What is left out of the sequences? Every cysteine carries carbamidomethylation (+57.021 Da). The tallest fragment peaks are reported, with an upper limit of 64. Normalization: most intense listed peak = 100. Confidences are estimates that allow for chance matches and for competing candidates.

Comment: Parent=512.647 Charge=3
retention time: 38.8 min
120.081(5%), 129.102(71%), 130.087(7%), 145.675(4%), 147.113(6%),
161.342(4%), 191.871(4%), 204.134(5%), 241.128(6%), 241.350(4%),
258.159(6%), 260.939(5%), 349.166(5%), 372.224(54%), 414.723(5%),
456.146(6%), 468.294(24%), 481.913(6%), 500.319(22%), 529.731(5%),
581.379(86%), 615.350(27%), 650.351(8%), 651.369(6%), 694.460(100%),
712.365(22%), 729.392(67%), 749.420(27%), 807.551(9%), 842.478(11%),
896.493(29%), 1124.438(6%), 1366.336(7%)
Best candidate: TRPLLLLNDKPAGK - 0.99
Modified residues: none | Protein: Copine-2 (CPNE2, Q96FN4)
Peak annotations:
147.113	y1 +K
204.134	y2 +G
372.224	y4 +PA
500.319	y5 +K
615.350	y6 +D
729.392	y7 +N
842.478	y8 +L
258.159	b2 +TR
468.294	b4 +PL
581.379	b5 +L
694.460	b6 +L
807.551	b7 +L
129.102	y1-H2O
130.087	y1-NH3
712.365	y7-NH3
241.128	b2-NH3

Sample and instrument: The sample was taken from Homo sapiens. Ions fragmented via HCD.